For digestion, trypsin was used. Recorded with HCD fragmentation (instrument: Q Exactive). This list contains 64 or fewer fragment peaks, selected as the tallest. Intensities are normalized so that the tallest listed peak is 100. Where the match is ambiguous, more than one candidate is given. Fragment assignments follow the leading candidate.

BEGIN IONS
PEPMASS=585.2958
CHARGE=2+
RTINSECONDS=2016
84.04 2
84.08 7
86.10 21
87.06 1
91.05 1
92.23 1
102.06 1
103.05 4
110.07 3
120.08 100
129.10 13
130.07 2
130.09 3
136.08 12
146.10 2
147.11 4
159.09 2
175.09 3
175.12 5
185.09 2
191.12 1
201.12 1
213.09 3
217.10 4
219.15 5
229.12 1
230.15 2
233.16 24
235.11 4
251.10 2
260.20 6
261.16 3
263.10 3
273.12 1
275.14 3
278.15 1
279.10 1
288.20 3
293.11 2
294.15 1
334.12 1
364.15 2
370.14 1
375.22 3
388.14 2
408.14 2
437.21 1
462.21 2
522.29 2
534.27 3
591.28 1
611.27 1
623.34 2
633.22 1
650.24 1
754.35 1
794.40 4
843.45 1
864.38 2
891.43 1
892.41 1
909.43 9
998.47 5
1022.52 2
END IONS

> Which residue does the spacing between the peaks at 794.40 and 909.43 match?
Difference 115.03, in line with aspartate (D) (residue mass 115.03).

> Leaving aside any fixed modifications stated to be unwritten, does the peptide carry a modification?
No, nothing to report.

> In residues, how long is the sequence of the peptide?
Residue count: 10.

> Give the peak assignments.
147.11 (y(1)); 260.20 (y(2)); 375.22 (y(3)); 522.29 (y(4)); 623.34 (y(5)); 794.40 (y(7)); 909.43 (y(8)); 1022.52 (y(9)); 261.16 (b(2)); 129.10 (y(1)-H2O); 130.09 (y(1)-NH3); 891.43 (y(8)-H2O); 233.16 (a(2)); 201.12 (internal LD-CO); 229.12 (internal LD); 235.11 (internal FD-CO); 263.10 (internal FD); 273.12 (internal GNT); 364.15 (internal TFD); 388.14 (internal DGNT); 84.08 (imm. K-NH3); 86.10 (imm. L/I); 87.06 (imm. N); 120.08 (imm. F)

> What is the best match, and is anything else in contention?
FLDGNTFDLK 0.99

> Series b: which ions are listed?
b2.

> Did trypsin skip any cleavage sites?
No, none.

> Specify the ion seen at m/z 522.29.
What appears at m/z 522.29 is y(4), namely the last 4 residues (FDLK), charge 1+.

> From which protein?
Larval serum protein 1 beta chain (Lsp1beta, P11996), residues 310 to 319.